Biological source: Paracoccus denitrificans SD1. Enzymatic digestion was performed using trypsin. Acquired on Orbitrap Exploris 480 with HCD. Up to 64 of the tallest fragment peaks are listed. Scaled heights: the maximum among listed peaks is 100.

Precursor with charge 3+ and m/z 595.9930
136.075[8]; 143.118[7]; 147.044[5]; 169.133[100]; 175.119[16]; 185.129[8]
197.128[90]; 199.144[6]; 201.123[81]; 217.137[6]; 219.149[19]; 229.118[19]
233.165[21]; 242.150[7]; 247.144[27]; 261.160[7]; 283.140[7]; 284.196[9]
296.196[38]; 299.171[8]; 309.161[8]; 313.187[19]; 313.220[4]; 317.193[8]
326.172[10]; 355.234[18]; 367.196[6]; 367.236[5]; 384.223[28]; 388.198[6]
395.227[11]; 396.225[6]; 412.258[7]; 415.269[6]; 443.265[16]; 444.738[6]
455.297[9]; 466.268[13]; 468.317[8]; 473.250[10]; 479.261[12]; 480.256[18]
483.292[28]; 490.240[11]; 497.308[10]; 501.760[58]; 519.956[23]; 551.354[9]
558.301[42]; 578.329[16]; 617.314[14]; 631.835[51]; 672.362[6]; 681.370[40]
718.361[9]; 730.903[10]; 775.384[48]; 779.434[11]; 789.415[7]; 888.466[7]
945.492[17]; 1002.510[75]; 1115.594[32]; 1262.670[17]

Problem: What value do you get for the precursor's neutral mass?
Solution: 1784.957 Da, obtained as 3 × (m/z − 1.00728).

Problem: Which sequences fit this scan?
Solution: DLPVVFLGGLGTHYAAR (confidence 0.99)

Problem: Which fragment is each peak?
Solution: 175.12 y1 +R; 317.19 y3 +AA; 480.26 y4 +Y; 617.31 y5 +H; 309.16 y5²⁺; 718.36 y6 +T; 775.38 y7 +G; 388.20 y7²⁺; 888.47 y8 +L; 444.74 y8²⁺; 945.49 y9 +G; 473.25 y9²⁺; 1002.51 y10 +G; 501.76 y10²⁺; 1115.59 y11 +L; 558.30 y11²⁺; 1262.67 y12 +F; 631.84 y12²⁺; 681.37 y13²⁺ +V; 730.90 y14²⁺ +V; 779.43 y15²⁺ +P; 519.96 y15³⁺; 229.12 b2 +DL; 326.17 b3 +P; 672.36 y13-H2O²⁺; 201.12 a2; 169.13 int(PV-CO); 197.13 int(PV); 199.14 int(VV); 219.15 int(VF-CO); 233.17 int(FL-CO); 247.14 int(VF); 261.16 int(FL); 296.20 int(PVV); 443.27 int(PVVF); 136.08 Y immonium